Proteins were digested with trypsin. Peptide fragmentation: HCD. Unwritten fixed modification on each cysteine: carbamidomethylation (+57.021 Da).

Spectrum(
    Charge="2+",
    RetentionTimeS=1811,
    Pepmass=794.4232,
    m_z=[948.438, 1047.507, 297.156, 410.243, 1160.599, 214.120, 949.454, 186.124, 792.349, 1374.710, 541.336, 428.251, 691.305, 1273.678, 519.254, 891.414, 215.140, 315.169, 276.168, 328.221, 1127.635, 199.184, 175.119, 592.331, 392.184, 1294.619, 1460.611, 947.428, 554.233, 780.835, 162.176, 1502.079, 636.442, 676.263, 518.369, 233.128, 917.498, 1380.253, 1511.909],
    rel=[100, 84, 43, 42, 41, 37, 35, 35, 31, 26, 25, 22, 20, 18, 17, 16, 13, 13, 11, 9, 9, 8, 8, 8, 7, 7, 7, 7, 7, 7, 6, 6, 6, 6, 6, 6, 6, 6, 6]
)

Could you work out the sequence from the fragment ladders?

Precursor: m/z 794.4232; charge: 2+; neutral mass: 1586.832 Da.

Reading the y ions from the C-terminus, with water plus a proton (19.018) as the start:
y1 175.119: +156.101 = R
y2 276.168: +101.049 = T
y4 519.254: +243.086 = possibly D + Q, or E + N, or G + W (order not shown)
y6 691.305: +172.051 = possibly D + G (order not shown)
y7 792.349: +101.044 = T
y8 891.414: +99.065 = V
y9 948.438: +57.024 = G
y10 1047.507: +99.069 = V
y11 1160.599: +113.092 = L/I
y12 1273.678: +113.079 = L/I
y13 1374.710: +101.032 = T
From the last y ion up to MH+: 213.13 = possibly G + R, or N + V (order not shown)

With a proton (1.007) as the starting point, the b ladder from the N-terminus reads:
b2 214.120: +213.113 = possibly G + R, or N + V (order not shown)
b3 315.169: +101.049 = T
b4 428.251: +113.082 = L/I
b5 541.336: +113.085 = L/I

Sequence with mass gaps: (213.113 Da)TLLVGVT(172.051 Da)(243.086 Da)TR. Leu and Ile weigh the same, so both are written L.

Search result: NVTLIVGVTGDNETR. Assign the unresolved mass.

NV weighs 213.111, for the gap of 213.113.
GD weighs 172.048, for the gap of 172.051.
NE weighs 243.086, for the gap of 243.086.
The peptide's calculated mass is 1586.826 Da.

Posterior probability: 0.99
Fragment assignments:
ion	m/z
y1	175.119
y2	276.168
y4	519.254
y6	691.305
y7	792.349
y8	891.414
y9	948.438
y10	1047.507
y11	1160.599
y12	1273.678
y13	1374.710
b2	214.120
b3	315.169
b4	428.251
b5	541.336
b3-H2O	297.156
b4-H2O	410.243
a2	186.124
TL internal	215.140
TLI internal	328.221